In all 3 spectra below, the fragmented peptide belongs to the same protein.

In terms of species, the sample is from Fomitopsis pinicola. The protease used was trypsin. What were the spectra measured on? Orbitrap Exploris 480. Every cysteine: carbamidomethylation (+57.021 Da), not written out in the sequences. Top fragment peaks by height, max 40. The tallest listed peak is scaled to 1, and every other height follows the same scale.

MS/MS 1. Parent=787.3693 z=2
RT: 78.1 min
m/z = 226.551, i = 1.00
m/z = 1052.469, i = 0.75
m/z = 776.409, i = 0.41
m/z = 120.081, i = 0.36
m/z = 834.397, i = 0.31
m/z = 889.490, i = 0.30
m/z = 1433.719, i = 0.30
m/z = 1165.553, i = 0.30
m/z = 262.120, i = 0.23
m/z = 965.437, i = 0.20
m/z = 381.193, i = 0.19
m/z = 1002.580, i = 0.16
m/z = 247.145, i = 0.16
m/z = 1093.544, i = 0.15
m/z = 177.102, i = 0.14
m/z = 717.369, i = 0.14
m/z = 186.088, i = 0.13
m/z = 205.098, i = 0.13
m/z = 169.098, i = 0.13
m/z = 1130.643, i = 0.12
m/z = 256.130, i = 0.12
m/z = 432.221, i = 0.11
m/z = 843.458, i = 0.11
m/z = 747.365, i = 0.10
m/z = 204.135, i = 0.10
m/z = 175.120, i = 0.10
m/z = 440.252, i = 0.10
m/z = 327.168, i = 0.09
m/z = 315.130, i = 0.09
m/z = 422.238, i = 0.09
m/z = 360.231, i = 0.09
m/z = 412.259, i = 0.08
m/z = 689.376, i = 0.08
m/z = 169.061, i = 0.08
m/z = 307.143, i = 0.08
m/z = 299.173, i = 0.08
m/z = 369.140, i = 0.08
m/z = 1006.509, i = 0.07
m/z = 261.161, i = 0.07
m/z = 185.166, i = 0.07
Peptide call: GFGFISMSTVDEAGR 99%
Assigned peaks: 175.12 -> y1 | 432.22 -> y4 | 747.37 -> y7 | 834.40 -> y8 | 965.44 -> y9 | 1052.47 -> y10 | 1165.55 -> y11 | 205.10 -> b2 | 262.12 -> b3 | 177.10 -> a2 | 120.08 -> Imm-F
Probably mixed in: GQEEQLISLMQAAR (2+, m/z 787.40): 186.09 -> b2 | 315.13 -> b3 | 689.38 -> y6 | 776.41 -> y7 | 889.49 -> y8 | 1002.58 -> y9 | 1130.64 -> y10

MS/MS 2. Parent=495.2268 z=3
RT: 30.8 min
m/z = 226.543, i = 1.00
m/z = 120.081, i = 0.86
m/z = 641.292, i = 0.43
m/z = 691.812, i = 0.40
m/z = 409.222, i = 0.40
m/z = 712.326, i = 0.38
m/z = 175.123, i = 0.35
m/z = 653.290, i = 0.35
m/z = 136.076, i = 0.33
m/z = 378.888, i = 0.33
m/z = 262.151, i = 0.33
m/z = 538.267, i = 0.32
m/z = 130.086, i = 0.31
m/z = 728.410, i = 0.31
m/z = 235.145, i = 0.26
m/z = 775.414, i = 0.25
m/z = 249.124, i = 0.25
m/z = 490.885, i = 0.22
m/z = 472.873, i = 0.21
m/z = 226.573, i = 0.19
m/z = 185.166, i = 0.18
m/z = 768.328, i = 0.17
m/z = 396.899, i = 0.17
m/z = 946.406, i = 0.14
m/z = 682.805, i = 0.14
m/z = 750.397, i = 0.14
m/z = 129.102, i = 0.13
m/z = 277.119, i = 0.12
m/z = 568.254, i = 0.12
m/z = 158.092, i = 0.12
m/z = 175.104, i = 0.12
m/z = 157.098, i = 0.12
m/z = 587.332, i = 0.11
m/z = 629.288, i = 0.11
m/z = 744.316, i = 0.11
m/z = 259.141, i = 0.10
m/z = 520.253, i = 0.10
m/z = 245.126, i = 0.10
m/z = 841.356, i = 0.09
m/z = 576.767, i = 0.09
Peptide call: TTERDLDDEFSR 99%
Assigned peaks: 262.15 -> y2 | 409.22 -> y3 | 538.27 -> y4 | 653.29 -> y5 | 768.33 -> y6 | 576.77 -> y9^2 | 641.29 -> y10^2 | 691.81 -> y11^2 | 946.41 -> b8 | 158.09 -> y1-NH3 | 245.13 -> y2-NH3 | 520.25 -> y4-H2O | 568.25 -> y9-NH3^2 | 682.81 -> y11-H2O^2 | 175.10 -> a2 | 249.12 -> int. EF-CO | 277.12 -> int. EF | 120.08 -> Imm-F

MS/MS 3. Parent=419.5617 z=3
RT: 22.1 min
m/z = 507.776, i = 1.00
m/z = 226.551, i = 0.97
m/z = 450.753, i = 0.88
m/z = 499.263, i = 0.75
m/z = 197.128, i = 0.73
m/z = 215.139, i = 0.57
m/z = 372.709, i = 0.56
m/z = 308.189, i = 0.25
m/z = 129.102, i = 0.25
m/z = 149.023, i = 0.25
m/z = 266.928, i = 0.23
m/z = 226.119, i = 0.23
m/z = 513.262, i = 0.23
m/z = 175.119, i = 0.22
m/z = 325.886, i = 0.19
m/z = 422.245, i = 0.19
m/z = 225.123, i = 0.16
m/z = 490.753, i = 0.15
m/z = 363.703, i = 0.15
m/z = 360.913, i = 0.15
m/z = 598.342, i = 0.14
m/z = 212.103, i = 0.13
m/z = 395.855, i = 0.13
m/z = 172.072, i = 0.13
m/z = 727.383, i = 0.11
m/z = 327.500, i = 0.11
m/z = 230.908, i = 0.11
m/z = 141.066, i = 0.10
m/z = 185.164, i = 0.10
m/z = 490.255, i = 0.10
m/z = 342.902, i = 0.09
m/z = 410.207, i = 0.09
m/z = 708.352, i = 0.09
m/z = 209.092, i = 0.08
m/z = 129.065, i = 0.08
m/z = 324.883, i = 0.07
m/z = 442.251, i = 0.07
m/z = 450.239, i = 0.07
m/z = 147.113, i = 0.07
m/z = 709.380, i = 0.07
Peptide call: ELNGVELNGRR 99%
Assigned peaks: 175.12 -> y1 | 308.19 -> y5^2 | 372.71 -> y6^2 | 422.25 -> y7^2 | 450.75 -> y8^2 | 507.78 -> y9^2 | 513.26 -> b5 | 598.34 -> y5-NH3 | 727.38 -> y6-NH3 | 363.70 -> y6-H2O^2 | 499.26 -> y9-NH3^2 | 225.12 -> b2-H2O | 215.14 -> a2 | 172.07 -> int. NG

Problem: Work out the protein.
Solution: RRM domain-containing protein (FOMPIDRAFT_1022487, S8EIH4, Fomitopsis schrenkii).

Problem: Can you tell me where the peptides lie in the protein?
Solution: TTERDLDDEFSR (86-97), GFGFISMSTVDEAGR (117-131), ELNGVELNGRR (135-145).

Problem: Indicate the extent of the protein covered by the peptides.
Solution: Residues covered: 38; residues in the protein: 273; coverage: 14%.